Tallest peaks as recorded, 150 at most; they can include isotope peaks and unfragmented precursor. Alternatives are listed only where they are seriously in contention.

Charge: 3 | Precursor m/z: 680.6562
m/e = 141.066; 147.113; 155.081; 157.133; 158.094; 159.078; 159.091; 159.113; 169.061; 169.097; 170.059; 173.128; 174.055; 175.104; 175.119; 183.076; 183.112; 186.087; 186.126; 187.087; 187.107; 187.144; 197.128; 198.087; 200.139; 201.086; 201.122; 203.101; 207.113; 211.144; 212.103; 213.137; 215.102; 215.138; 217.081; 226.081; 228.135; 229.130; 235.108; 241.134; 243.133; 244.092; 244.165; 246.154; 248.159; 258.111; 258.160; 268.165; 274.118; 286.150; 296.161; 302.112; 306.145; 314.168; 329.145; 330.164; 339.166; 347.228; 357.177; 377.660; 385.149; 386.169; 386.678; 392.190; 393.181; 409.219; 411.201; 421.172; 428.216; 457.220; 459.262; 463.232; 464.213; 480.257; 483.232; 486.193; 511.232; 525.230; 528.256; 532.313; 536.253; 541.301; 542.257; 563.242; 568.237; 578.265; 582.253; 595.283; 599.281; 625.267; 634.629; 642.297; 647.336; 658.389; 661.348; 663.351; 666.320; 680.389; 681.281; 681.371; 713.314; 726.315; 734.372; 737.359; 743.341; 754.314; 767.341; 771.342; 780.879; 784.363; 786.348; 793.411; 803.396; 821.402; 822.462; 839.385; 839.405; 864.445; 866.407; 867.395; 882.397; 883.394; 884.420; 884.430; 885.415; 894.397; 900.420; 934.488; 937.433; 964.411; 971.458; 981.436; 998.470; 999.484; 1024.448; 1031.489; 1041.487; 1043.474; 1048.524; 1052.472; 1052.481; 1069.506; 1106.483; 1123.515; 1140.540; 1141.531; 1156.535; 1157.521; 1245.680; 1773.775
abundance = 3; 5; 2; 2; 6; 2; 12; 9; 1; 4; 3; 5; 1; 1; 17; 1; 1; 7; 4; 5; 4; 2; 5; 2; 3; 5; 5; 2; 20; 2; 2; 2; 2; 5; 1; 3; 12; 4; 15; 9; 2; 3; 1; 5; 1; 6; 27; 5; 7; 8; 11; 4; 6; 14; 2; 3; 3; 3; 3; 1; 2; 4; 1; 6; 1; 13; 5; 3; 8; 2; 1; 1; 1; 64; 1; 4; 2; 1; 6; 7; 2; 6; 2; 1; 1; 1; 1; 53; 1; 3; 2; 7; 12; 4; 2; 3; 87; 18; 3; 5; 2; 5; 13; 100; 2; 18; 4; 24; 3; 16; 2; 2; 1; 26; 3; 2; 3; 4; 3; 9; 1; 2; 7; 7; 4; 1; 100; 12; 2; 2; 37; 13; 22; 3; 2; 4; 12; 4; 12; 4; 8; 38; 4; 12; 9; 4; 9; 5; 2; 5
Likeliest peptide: WVGNANELNAAYAADAYAR - 0.99
PTMs: none
Molecular formula: C90H130N26O29
Error: -1.4 ppm
Matched intensity: 66%
Backbone bonds with an ion: 15 of 18
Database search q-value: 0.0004
Measured neutral mass: 2038.947 Da
Residues whose order the peaks leave open: W1-N4
Labelled peaks: 158.094 -> y1-17, 159.091 -> imm(W), 175.119 -> y1, 186.087 -> internal-NA, 200.139 -> internal-LN-28, 207.113 -> internal-AY-28, 215.138 -> internal-EL-28, 226.081 -> internal-NE-18, 228.135 -> internal-LN, 229.130 -> y2-17, 235.108 -> internal-AY, 243.133 -> internal-EL, 244.092 -> internal-NE, 246.154 -> y2, 258.111 -> internal-AAD, 258.160 -> a2, 306.145 -> internal-AAY, 329.145 -> internal-AADA, 339.166 -> internal-NEL-18, 357.177 -> internal-NEL, 392.190 -> y3-17, 409.219 -> y3, 421.172 -> internal-YAAD, 428.216 -> internal-ANEL, 457.220 -> b4, 463.232 -> y4-17, 480.257 -> y4, 511.232 -> b5-17, 528.256 -> b5, 595.283 -> y5, 625.267 -> b6-17, 642.297 -> b6, 666.320 -> y6, 737.359 -> y7, 754.314 -> b7-17, 771.342 -> b7, 866.407 -> b8-18, 867.395 -> b8-17, 883.394 -> y8-17, 884.430 -> b8, 900.420 -> y8, 971.458 -> y9, 981.436 -> b9-17, 998.470 -> b9, 1052.481 -> b10-17, 1069.506 -> b10, 1123.515 -> b11-17, 1140.540 -> b11, 1156.535 -> y11

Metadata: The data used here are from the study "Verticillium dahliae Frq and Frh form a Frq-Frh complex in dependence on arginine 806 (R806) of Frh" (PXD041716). Species: Verticillium dahliae JR2. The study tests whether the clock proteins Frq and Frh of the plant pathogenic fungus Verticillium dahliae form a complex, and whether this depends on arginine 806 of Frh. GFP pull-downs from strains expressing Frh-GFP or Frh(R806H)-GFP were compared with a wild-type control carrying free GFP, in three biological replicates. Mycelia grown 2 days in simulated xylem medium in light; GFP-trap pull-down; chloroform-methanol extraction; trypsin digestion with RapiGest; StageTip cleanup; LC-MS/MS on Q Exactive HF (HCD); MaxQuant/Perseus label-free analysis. The sample: strain: JR2; material: mycelium; medium: simulated xylem medium; time: 2 days; extract: GFP pull-down eluate. Digestion was done with trypsin. Data were collected on Q Exactive HF. Processing: isotope clusters collapsed and converted to charge 1; other peaks left as measured.